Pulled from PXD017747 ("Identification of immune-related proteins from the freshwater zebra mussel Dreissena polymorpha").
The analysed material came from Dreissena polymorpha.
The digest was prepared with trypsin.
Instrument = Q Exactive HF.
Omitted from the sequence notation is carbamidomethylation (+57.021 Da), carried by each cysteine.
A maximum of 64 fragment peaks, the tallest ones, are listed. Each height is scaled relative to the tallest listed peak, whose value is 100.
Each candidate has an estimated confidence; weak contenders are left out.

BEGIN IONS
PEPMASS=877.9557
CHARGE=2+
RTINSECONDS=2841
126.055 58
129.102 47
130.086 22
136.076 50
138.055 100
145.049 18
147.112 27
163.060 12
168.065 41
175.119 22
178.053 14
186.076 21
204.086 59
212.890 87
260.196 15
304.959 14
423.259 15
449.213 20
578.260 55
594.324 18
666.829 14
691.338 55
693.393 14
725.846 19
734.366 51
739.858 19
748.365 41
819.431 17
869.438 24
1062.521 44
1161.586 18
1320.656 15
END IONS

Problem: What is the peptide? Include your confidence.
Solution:
1) RYEEIKNEVGNYIK - 99%

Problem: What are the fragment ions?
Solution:
| m/z | ion |
|---|---|
| 147.112 | y1 |
| 260.196 | y2 |
| 423.259 | y3 |
| 594.324 | y5 |
| 693.393 | y6 |
| 449.213 | b3 |
| 578.260 | b4 |
| 691.338 | b5 |
| 819.431 | b6 |
| 1062.521 | b8 |
| 1161.586 | b9 |
| 666.829 | b11²⁺ |
| 748.365 | b12²⁺ |
| 129.102 | y1-H2O |
| 130.086 | y1-NH3 |
| 869.438 | prec-NH3²⁺ |
| 136.076 | immonium Y |